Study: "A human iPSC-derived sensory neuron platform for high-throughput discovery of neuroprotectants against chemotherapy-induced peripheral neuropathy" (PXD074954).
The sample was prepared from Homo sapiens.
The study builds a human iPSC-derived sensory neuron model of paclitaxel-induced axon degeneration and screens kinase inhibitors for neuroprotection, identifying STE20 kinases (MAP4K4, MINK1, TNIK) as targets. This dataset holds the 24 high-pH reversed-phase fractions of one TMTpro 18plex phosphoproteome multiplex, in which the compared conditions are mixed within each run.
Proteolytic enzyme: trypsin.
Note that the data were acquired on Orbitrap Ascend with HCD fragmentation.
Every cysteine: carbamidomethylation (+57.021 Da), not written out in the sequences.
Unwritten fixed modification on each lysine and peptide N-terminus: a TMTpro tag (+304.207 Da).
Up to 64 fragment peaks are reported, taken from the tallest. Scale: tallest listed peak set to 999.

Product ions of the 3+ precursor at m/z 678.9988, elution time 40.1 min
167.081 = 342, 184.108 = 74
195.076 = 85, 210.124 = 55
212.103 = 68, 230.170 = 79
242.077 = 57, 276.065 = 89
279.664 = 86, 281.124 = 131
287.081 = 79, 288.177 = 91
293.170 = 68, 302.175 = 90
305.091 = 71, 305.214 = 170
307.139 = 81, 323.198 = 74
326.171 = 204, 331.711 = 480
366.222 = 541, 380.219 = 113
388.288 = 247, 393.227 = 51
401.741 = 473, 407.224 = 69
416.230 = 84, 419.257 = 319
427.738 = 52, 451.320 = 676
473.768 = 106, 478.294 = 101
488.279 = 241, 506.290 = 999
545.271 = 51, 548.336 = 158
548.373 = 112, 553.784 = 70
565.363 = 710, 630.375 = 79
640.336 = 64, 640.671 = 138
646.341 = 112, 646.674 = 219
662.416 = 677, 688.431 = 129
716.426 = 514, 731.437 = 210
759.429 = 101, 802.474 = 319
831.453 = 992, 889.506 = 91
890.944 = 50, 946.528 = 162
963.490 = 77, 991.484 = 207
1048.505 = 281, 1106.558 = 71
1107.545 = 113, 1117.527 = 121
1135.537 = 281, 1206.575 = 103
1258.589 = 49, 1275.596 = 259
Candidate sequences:
#1 NSPLDCGSAS[Phospho]PNK	high, 99%
Chemical formula: C69[13C]14H138N19[15N]4O31PS
Precursor mass error: +0.4 ppm
Explained intensity: 81%
Backbone bonds with an ion: 11 of 12
Protein match: Ankyrin repeat domain-containing protein 17 (ANKRD17, O75179)
Protein positions: 2058-2070
Fragment annotation: y1 at 451.320 | y2 at 565.363 | y3 at 662.416 | y3++ at 331.711 | b1 at 419.257 | b2 at 506.290 | b4 at 716.426 | b5 at 831.453 | b6 at 991.484 | b7 at 1048.505 | b8 at 1135.537 | b9 at 1206.575 | y2-NH3 at 548.336 | y3-NH3++ at 323.198 | y4-H3PO4 at 731.437 | y4-H3PO4++ at 366.222 | y5-H3PO4 at 802.474 | y5-H3PO4++ at 401.741 | y6-H3PO4 at 889.506 | y7-H3PO4 at 946.528 | y7-H3PO4++ at 473.768 | y8-H3PO4 at 1106.558 | y8-H3PO4++ at 553.784 | b2-H2O at 488.279 | b8-H2O at 1117.527 | b10-H3PO4 at 1275.596 | a2 at 478.294 | a4 at 688.431 | a6 at 963.490 | a8 at 1107.545 | prec-H3PO4+++ at 646.341 | PN-CO internal at 184.108 | PN internal at 212.103 | DC internal at 276.065 | CGS-H2O internal at 287.081 | CGS internal at 305.091 | PLD internal at 326.171 | intact tag at 305.214 | prec-H3PO4+++ isotope at 646.674